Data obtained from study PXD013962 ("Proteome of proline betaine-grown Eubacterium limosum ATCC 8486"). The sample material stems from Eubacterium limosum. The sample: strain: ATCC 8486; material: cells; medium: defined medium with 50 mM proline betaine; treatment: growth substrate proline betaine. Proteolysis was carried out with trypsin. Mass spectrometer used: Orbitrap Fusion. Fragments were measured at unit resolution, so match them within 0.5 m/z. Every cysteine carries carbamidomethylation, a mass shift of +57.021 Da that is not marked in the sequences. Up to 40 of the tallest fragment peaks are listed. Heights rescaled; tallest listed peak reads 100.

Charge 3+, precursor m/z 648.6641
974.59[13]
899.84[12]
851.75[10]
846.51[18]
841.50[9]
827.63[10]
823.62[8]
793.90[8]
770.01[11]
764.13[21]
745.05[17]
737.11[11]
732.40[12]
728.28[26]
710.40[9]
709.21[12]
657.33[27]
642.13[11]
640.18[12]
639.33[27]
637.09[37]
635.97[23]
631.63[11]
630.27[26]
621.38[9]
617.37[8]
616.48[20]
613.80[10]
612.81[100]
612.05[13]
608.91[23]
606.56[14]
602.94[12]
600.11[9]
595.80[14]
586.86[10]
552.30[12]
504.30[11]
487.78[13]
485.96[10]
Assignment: LETIAEALEQNDLDLEK, high
PTMs: none
Mass error: -1.6 ppm
Share of listed intensity explained: 35%
Bonds covered: 9 of 16
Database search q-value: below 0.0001
Source protein: Exodeoxyribonuclease 7 small subunit (xseB, A0A1H0LVB9)
Species: Eubacterium limosum
Observed mass: 1942.970 Da
Identified fragments: 485.96 = b9++; 487.78 = y8++; 504.30 = y4; 552.30 = y9++; 608.91 = y10++; 639.33 = b6-H2O; 640.18 = b6-H2O 13C; 657.33 = b6; 709.21 = y12++; 728.28 = b7; 732.40 = y6; 841.50 = b8; 846.51 = y7; 851.75 = y15++; 974.59 = y8